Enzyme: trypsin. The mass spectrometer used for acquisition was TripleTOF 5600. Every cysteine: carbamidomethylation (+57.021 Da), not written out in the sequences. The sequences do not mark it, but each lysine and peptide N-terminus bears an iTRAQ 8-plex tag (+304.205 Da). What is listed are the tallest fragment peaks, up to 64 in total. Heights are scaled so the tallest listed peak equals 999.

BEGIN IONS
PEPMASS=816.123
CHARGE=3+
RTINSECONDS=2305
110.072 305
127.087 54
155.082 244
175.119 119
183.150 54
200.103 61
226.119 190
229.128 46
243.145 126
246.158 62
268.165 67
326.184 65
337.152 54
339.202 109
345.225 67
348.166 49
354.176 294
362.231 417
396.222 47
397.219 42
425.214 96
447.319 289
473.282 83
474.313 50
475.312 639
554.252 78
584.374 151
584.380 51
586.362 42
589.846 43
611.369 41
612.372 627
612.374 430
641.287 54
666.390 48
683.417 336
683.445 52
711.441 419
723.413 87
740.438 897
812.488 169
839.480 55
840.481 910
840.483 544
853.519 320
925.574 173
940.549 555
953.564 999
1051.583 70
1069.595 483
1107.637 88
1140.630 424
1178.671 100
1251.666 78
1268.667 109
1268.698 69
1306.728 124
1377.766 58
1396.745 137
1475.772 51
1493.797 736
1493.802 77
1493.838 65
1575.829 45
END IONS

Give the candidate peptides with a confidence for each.
GIHVEIPGAQAESLGPLQVAR
Est. probability: 0.99

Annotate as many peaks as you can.
imm. H = 110.072, int. PG-28 = 127.087, int. PG = 155.082, y1 = 175.119, int. AQ = 200.103, int. PGA = 226.119, y2-17 = 229.128, y2 = 246.158, int. IPG = 268.165, int. PLQ = 339.202, y3 = 345.225, int. PGAQ = 354.176, b1 = 362.231, int. GPLQ = 396.222, int. PGAQA = 425.214, a2 = 447.319, y4 = 473.282, b2 = 475.312, int. PGAQAE = 554.252, a3 = 584.380, y5 = 586.362, b9^2 = 589.846, b3 = 612.374, y6-17 = 666.390, y6 = 683.417, a4 = 683.445, b4 = 711.441, y7-17 = 723.413, y7 = 740.438, a5 = 812.488, b5 = 840.483, y8 = 853.519, a6 = 925.574, y9 = 940.549, b6 = 953.564, b18^2 = 1051.583, y10 = 1069.595, b8 = 1107.637, y11 = 1140.630, b9 = 1178.671, y12-17 = 1251.666, y12 = 1268.698, b10 = 1306.728, b11 = 1377.766, y14 = 1396.745, y15-18 = 1475.772, y15 = 1493.802, b13-18 = 1575.829

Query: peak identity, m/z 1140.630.
That's y11 at m/z 1140.630, in other words the last 11 residues (AESLGPLQVAR), charge 1+.